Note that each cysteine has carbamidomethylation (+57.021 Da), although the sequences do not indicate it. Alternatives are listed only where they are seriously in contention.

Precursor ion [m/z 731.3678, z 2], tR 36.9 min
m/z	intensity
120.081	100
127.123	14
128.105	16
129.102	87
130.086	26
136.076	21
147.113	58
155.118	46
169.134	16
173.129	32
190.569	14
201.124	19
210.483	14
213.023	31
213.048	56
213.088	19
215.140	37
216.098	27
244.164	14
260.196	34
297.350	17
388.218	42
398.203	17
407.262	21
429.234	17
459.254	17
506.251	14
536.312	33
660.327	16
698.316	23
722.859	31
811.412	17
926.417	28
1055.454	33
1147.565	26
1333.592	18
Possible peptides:
1. [Delta:H(2)C(2)]-KGGEADNLDEFLK | 70%
Observed mass: 1460.721 Da
Ion assignments: [(147.113, "y1 +K"), (260.196, "y2 +L"), (407.262, "y3 +F"), (536.312, "y4 +E"), (155.118, "b1 +[Delta:H(2)C(2)]-K"), (398.203, "b4 +GGE"), (698.316, "b7 +ADN"), (926.417, "b9 +LD"), (1055.454, "b10 +E"), (129.102, "y1-18"), (130.086, "y1-17"), (127.123, "a1"), (722.859, "precursor-17^2+"), (120.081, "immonium F")]

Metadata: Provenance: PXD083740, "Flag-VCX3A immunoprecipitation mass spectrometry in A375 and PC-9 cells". Sample: Homo sapiens. Recorded for this sample: material: nuclear extract; genotype: doxycycline-inducible 3xFlag-VCX3A; extract: anti-Flag immunoprecipitate. Proteins were subjected to digestion with trypsin. Instrument used: Q Exactive HF. Fragmentation used: HCD.